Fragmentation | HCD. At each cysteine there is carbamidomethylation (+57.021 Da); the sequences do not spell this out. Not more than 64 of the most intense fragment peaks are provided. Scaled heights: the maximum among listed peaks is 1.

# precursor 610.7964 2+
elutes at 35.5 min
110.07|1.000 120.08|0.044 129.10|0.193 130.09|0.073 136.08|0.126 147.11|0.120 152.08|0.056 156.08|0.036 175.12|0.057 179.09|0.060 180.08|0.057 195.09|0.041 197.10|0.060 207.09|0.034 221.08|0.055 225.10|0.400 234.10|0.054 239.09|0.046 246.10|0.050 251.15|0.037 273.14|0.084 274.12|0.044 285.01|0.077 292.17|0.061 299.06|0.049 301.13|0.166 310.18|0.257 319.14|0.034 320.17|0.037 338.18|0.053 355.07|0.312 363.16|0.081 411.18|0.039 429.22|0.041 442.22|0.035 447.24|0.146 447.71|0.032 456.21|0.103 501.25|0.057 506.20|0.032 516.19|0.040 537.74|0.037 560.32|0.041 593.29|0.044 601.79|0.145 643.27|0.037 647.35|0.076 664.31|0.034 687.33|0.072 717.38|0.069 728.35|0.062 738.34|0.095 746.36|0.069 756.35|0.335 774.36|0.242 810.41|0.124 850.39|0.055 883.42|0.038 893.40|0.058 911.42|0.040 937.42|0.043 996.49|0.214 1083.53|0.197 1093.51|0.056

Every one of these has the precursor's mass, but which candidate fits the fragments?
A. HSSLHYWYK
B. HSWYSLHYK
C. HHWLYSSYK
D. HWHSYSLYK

Answer: B
Match counts for b and y ions: 8 for A, 13 for B, 6 for C and 6 for D.

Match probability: 0.99
Fragment ions: 147.11 = y1, 310.18 = y2, 560.32 = y4, 647.35 = y5, 810.41 = y6, 996.49 = y7, 1083.53 = y8, 225.10 = b2, 411.18 = b3, 774.36 = b6, 911.42 = b7, 456.21 = b7++, 537.74 = b8++, 129.10 = y1-H2O, 130.09 = y1-NH3, 292.17 = y2-H2O, 429.22 = y3-H2O, 207.09 = b2-H2O, 643.27 = b5-H2O, 756.35 = b6-H2O, 197.10 = a2, 746.36 = a6, 883.42 = a7, 601.79 = parent-H2O++, 251.15 = internal LH, 273.14 = internal HY-CO, 274.12 = internal SW, 301.13 = internal HY, 320.17 = internal SLH-H2O, 338.18 = internal SLH, 501.25 = internal YSLH, 110.07 = H immonium, 136.08 = Y immonium